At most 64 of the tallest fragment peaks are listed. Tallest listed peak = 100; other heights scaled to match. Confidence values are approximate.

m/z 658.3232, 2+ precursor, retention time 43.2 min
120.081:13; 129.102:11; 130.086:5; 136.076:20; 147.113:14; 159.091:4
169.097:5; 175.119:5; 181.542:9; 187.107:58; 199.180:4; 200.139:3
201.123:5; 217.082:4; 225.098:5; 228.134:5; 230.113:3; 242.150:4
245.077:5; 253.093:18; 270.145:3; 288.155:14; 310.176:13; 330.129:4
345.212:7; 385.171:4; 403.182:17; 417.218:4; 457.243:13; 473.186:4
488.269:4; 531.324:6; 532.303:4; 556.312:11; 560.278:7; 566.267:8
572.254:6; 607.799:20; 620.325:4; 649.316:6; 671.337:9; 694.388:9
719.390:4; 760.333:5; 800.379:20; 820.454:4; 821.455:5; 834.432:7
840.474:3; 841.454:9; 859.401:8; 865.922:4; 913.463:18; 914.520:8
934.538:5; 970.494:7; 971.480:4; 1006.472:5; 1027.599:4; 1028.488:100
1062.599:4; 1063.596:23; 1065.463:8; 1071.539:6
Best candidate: TK(cm)DIEDVFYK
Est. probability: 0.75
Could also be: none found
What each peak is: 120.08 = imm F, 129.10 = y1-H2O, 130.09 = y1-NH3, 136.08 = imm Y, 147.11 = y1, 217.08 = ED-CO internal, 245.08 = ED internal, 270.15 = b2-H2O, 288.16 = b2, 310.18 = y2, 385.17 = b3-H2O, 403.18 = b3, 457.24 = y3, 473.19 = DIED internal, 556.31 = y4, 607.80 = y9(2+), 649.32 = p-H2O(2+), 671.34 = y5, 760.33 = b6, 800.38 = y6, 859.40 = b7, 913.46 = y7, 1006.47 = b8, 1028.49 = y8

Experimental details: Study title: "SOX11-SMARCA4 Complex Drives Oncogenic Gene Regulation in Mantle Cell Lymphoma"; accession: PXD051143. Species sampled: Homo sapiens. The sample: strain: JVM2; material: nuclear protein extract; genotype: BioID2-SOX11 fusion; treatment: doxycycline 0.1 ug/mL and biotin 50 uM; time: 24 h; extract: streptavidin pull-down of biotinylated proteins. Digest: trypsin. Acquisition details: instrument Orbitrap Fusion Lumos, fragmentation HCD.